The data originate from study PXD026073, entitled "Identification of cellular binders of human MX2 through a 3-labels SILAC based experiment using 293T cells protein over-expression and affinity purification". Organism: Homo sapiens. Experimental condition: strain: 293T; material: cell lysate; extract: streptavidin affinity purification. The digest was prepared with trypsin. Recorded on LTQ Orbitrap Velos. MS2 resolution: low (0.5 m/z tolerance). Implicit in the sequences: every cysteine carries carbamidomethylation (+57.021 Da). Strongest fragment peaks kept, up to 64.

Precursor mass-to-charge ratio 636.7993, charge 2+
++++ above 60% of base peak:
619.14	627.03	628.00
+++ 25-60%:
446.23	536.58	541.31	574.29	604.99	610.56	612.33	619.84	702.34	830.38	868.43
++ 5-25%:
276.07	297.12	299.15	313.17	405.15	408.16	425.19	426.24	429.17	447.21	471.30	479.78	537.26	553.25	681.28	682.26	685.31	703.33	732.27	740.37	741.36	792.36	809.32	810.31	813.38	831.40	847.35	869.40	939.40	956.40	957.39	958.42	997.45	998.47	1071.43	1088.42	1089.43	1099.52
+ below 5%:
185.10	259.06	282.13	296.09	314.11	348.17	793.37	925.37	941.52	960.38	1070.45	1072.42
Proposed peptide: M[Oxidation]QEQQADLQR[Label:13C(6)15N(4)] (confidence 0.99)
PTMs: oxidation on M1 and a heavy SILAC label on R10
Chemical formula: C43[13C]6H83N13[15N]4O20S
Monoisotopic mass: 1271.5804 Da
Precursor mass error: +2.9 ppm
Backbone bonds with an ion: 8 of 9
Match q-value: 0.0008
Peak assignments: 185.10 y1, 259.06 b2-17, 276.07 b2, 296.09 y2-17, 313.17 y2, 405.15 b3, 408.16 y3-18, 426.24 y3, 541.31 y4, 612.33 y5, 628.00 prec-18^2, 732.27 b6, 740.37 y6, 741.36 y6 13C, 847.35 b7, 868.43 y7, 869.40 y7 13C, 960.38 b8, 997.45 y8, 998.47 y8 13C, 1070.45 b9-18, 1071.43 b9-17, 1072.42 b9-17 13C, 1088.42 b9, 1089.43 b9 13C